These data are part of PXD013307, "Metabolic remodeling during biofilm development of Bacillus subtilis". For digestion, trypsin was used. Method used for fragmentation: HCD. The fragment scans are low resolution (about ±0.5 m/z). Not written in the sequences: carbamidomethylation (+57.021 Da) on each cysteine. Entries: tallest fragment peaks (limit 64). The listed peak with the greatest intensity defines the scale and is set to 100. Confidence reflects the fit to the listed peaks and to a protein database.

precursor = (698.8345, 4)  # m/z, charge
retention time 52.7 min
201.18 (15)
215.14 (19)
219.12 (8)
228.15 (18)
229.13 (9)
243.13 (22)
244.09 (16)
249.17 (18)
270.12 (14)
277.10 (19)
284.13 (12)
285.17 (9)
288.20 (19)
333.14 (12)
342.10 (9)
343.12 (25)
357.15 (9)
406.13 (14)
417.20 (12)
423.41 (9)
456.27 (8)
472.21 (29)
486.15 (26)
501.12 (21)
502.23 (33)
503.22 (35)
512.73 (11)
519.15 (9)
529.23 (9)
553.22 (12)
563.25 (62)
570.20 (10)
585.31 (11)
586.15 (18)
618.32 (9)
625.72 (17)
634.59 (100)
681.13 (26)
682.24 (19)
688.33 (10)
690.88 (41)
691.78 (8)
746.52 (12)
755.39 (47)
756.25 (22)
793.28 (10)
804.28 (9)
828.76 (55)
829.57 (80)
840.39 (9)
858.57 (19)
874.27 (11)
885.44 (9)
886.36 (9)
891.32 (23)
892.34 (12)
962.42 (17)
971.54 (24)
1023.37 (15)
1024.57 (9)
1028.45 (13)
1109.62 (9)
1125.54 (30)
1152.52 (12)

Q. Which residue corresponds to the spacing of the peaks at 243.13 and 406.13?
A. The gap comes to 163.00. The residue that fits is tyrosine (Y), residue mass 163.06.

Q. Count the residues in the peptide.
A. It has 22 residues.

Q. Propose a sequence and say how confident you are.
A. IEYLFENNLFELPNSERPDCHR
Reliability: 0.99
Not ruled out: n/a

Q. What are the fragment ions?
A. a2 (215.14) | b2 (243.13) | b3 (406.13) | y3 (472.21) | b4 (519.15) | y13^3 (553.22) | y4-NH3 (570.20) | y10^2 (634.59) | y11^2 (690.88) | y12^2 (755.39) | y13^2 (828.76) | y6 (840.39) | y14^2 (885.44) | b8 (1023.37) | b8 13C (1024.57)